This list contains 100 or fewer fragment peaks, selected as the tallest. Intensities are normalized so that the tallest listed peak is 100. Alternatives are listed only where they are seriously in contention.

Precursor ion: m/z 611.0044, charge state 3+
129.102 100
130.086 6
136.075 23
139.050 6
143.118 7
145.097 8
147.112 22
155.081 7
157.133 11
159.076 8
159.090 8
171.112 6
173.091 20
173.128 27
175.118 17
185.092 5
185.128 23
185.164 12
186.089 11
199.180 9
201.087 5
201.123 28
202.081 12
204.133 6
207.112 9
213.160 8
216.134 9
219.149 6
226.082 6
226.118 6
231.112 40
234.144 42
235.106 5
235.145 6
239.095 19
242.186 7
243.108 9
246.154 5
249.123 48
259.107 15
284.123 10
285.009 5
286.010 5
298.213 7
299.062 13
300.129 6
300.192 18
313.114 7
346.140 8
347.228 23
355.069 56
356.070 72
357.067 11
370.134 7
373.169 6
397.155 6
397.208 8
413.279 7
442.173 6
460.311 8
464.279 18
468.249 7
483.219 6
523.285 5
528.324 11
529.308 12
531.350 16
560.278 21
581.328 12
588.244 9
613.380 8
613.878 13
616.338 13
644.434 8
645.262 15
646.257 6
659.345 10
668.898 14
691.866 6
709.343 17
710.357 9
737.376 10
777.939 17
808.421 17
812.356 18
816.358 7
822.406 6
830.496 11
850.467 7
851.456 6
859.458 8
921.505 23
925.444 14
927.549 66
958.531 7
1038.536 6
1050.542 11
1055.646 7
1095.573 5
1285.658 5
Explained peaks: {"y1": 147.11, "y2": 234.14, "y3": 347.23, "y4": 460.31, "y5": 531.35, "y6": 644.43, "y8": 830.50, "y9": 927.55, "y9++": 464.28, "y10": 1055.65, "y10++": 528.32, "y12++": 613.38, "y15++": 777.94, "y1-H2O": 129.10, "y1-NH3": 130.09, "y2-H2O": 216.13, "y13-NH3++": 668.90, "b2-H2O": 259.11, "b3-H2O": 346.14, "b5-H2O": 588.24, "b6-H2O": 645.26, "a2": 249.12, "int(PGE)": 284.12, "int(LAI)": 298.21, "int(NQG)": 300.13, "int(PGEL)": 397.21, "int(PGELAI)": 581.33}
Peptide candidates:
1. EFSNQGLKPGELAIISK [99%]
Backbone bonds with an ion: 11 of 16 | Precursor neutral mass: 1829.991 Da

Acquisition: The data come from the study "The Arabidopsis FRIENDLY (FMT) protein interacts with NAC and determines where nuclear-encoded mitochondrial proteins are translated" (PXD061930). The specimen is from Arabidopsis thaliana. Sample details: material: seedlings; time: 8 days growth, 6 h biotin labelling; medium: liquid medium; extract: streptavidin-purified biotinylated proteins, on-bead trypsin digest. Cleaved with trypsin. Instrument for these spectra: Q Exactive Plus.